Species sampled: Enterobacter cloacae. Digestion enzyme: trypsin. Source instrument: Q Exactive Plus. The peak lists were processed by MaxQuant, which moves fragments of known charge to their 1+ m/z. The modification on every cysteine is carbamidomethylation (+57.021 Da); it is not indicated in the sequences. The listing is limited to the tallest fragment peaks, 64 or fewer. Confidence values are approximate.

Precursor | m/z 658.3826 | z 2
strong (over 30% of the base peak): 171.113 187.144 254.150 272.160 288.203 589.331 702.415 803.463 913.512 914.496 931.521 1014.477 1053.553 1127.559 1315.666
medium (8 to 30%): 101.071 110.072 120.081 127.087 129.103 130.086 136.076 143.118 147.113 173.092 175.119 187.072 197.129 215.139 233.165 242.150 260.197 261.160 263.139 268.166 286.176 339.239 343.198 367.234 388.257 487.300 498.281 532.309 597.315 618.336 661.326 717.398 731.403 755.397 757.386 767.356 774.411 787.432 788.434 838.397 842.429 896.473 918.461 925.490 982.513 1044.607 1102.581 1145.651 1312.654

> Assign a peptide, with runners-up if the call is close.
  VATIQTLGGSGALK	99%

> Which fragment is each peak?
101.071: Q immonium, 129.103: y(1)-H2O, 130.086: y(1)-NH3, 143.118: a(2), 147.113: y(1), 171.113: b(2), 173.092: internal AT, 187.144: internal TI-CO, 197.129: internal TI-H2O, 215.139: internal TI, 242.150: internal IQ, 254.150: b(3)-H2O, 260.197: y(2), 268.166: internal ATI-H2O, 272.160: b(3), 286.176: internal ATI, 343.198: y(8)-NH3^2+, 367.234: b(4)-H2O, 388.257: y(4), 532.309: y(6), 589.331: y(7), 702.415: y(8), 803.463: y(9), 913.512: y(10)-H2O, 914.496: y(10)-NH3, 931.521: y(10), 1044.607: y(11), 1145.651: y(12)

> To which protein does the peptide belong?
Aminotransferase (DA103_01740, A0A2T4Y5R9), residues 96 to 109 (shared; other genes: 8).

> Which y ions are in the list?
y1, y2, y4, y6, y7, y8, y9, y10, y11 and y12.